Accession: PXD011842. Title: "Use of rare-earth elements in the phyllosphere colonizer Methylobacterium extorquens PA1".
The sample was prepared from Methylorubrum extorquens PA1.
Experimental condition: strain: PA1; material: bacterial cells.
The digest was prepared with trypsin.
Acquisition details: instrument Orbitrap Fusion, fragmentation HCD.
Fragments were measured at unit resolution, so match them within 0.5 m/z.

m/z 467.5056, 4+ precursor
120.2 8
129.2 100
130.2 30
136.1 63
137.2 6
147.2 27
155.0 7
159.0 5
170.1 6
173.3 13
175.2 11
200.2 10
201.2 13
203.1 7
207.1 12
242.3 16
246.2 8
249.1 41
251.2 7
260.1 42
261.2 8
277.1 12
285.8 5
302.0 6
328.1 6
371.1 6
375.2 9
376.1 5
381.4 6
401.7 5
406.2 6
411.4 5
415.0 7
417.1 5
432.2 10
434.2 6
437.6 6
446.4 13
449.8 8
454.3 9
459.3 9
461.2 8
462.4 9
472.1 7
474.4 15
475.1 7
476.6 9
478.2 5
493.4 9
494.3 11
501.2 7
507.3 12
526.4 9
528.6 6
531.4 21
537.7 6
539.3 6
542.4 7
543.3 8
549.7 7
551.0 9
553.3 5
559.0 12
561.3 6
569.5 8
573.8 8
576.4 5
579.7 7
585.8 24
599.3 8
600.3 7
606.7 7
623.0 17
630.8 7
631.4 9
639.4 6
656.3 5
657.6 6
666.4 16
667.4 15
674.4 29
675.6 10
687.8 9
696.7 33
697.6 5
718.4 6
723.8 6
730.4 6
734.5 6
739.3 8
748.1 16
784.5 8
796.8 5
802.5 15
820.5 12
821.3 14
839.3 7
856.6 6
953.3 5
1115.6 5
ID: LYAKFEEALKNGAGDLK
Confidence: 0.99
PTMs: none
Chemical formula: C85H135N21O26
Calculated monoisotopic mass: 1865.9887 Da
Precursor mass error: +2.4 ppm
Matched intensity: 42%
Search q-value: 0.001
Observed mass: 1865.993 Da
Order not fixed by the main ion series: L1-Y2, A3-K4, E7-L9, N11-A13
Matched peaks:
Imm-F: 120.2
y1-H2O: 129.2
Imm-Y: 136.1
y1: 147.2
y2-H2O: 242.3
a2: 249.1
y2: 260.1
b2: 277.1
y3: 375.2
y4: 432.2
b4-NH3: 459.3
y6-H2O: 542.4
y6-NH3: 543.3
y12++: 623.0
y7-H2O: 656.3
y7: 674.4
y7 M+1: 675.6
y13++: 696.7
b13++: 718.4
b6-H2O: 734.5
y8: 802.5
y11: 1115.6